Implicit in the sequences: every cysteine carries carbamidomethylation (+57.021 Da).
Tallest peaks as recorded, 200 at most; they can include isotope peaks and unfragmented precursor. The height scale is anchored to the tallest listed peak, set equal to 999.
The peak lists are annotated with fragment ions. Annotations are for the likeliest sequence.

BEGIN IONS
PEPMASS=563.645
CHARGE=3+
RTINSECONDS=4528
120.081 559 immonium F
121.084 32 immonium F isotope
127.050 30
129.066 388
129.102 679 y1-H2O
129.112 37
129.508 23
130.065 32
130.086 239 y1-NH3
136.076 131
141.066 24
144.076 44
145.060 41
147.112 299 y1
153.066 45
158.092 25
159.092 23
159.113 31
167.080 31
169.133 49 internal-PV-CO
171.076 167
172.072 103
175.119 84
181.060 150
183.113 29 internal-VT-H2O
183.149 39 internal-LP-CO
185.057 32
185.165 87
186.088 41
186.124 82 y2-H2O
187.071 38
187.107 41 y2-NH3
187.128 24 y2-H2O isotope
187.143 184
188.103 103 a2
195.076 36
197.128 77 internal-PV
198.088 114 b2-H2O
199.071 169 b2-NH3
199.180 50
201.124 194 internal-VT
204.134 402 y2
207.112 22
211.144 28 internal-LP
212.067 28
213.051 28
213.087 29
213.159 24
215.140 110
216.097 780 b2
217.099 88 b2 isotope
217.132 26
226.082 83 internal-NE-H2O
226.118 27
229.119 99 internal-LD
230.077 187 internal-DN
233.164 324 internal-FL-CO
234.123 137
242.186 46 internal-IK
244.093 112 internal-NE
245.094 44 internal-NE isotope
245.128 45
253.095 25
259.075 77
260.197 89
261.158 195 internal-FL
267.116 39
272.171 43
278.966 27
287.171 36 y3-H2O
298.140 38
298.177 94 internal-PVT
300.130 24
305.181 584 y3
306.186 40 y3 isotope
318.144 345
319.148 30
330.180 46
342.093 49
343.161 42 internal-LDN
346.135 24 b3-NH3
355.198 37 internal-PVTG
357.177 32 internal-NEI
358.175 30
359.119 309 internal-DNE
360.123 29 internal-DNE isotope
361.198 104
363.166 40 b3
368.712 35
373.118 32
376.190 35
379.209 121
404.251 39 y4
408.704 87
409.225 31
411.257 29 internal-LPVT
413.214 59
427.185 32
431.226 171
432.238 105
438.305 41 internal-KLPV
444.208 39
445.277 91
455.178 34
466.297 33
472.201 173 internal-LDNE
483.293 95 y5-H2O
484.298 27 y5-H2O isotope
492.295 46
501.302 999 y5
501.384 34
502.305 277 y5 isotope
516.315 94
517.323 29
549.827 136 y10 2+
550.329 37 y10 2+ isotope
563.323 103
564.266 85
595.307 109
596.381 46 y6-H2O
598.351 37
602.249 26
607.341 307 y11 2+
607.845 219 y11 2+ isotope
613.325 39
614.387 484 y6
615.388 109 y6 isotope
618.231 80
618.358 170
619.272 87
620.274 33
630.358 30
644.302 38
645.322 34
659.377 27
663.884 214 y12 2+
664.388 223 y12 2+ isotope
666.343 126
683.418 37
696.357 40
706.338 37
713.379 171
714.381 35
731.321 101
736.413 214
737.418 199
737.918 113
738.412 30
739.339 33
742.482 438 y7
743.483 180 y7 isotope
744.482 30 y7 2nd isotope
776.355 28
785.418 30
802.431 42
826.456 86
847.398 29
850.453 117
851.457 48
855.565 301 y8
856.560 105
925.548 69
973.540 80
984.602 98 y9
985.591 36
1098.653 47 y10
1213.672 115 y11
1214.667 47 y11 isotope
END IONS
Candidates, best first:
* TNFLDNEIKLPVTGK | 0.99
Formula: C76H125N19O24 | Theoretical neutral mass: 1687.9145 Da | Intensity explained: 61% | Bonds covered: 13 of 14 | Protein match: UDP-N-acetylmuramoyl-tripeptide--D-alanyl-D-alanine ligase (murF, A0AAX1JZE8) | Species: Streptococcus mutans | Precursor neutral mass: 1687.913 Da | Residues the ladder does not order: T1-N2

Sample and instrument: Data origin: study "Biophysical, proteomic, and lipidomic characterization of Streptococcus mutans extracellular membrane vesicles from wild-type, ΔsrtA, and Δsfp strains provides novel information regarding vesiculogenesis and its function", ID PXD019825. Organism: Streptococcus mutans serotype C. The sample: material: cytoplasmic membrane; medium: Terleckyj defined medium; genotype: srtA deletion. Cleaved with trypsin. Instrument: Q Exactive HF.